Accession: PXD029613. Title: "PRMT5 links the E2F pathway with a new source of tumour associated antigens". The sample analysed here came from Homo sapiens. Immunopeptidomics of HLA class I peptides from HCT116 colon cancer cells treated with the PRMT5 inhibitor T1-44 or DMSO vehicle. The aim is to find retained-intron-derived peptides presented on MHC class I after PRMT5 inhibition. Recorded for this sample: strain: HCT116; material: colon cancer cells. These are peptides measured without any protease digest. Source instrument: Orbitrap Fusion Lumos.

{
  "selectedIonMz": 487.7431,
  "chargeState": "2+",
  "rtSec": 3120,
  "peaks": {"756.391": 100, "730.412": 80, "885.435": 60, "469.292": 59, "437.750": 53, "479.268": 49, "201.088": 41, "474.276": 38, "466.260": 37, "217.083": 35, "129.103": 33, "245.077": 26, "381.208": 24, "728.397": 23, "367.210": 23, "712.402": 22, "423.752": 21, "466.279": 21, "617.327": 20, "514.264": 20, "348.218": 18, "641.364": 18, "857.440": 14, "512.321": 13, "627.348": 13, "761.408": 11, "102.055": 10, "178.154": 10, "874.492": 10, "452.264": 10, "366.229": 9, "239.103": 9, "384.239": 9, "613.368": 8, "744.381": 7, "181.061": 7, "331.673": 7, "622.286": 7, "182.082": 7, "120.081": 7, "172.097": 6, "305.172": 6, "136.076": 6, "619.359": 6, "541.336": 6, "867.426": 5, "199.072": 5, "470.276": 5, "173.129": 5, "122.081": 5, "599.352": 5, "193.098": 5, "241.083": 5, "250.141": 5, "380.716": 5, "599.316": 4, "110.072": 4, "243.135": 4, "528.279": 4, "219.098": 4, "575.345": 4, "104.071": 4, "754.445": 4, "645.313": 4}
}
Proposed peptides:
1. DELRLEEA (99%)
Modified residues: none
Chemical formula: C40H67N11O17
Theoretical neutral mass: 973.4716 Da
Explained intensity: 46%
Protein: Transcriptional repressor p66-beta (GATAD2B, Q8WXI9)
Species: Homo sapiens
Measured neutral mass: 973.472 Da
Order not shown by the fragments: D1-E2
Assigned peaks: 219.10 y2 | 617.33 y5 | 730.41 y6 | 245.08 b2 | 514.26 b4 | 627.35 b5 | 756.39 b6 | 885.44 b7 | 201.09 y2-H2O | 599.32 y5-H2O | 712.40 y6-H2O | 305.17 b5-H2O^2 | 867.43 b7-H2O | 217.08 a2 | 599.35 a5 | 728.40 a6 | 857.44 a7 | 512.32 internal-ELRL | 528.28 internal-RLEE | 102.06 immonium E